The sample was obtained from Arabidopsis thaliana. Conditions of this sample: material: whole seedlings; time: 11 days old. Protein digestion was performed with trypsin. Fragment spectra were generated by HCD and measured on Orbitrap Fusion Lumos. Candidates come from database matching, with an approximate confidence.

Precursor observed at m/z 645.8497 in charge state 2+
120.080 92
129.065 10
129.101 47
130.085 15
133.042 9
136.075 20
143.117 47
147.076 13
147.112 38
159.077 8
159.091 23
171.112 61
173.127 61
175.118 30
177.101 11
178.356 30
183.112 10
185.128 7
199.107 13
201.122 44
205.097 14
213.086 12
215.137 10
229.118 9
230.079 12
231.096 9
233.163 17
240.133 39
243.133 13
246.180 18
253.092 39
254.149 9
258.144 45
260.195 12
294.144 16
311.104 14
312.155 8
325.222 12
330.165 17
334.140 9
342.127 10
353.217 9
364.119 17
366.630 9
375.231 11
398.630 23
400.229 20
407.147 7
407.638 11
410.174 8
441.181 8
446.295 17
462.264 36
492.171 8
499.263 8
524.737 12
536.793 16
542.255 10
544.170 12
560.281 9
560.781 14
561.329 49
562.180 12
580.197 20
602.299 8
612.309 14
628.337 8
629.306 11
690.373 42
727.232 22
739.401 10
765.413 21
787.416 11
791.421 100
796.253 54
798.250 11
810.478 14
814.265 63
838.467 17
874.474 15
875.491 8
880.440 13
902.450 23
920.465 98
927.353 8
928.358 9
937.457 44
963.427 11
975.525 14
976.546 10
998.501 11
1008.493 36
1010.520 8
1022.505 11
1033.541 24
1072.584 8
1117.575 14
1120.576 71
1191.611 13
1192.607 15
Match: VASLETEVSSLR
Chance of being right: 0.99
Modifications: none | Formula: C54H95N15O21 | Precursor mass error: +1.7 ppm | Matched intensity: 34% | Backbone bonds with an ion: 10 of 11 | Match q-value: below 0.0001 | Precursor neutral mass: 1289.685 Da
Peak assignments: 143.117 a2, 171.112 b2, 175.118 y1, 240.133 b3-H2O, 258.144 b3, 312.155 internal-SLE-H2O, 330.165 internal-SLE, 353.217 b4-H2O, 375.231 y3, 462.264 y4, 561.329 y5, 690.373 y6, 791.421 y7, 902.450 y8-H2O, 920.465 y8, 1033.541 y9, 1120.576 y10, 1191.611 y11, 1192.607 y11 M+1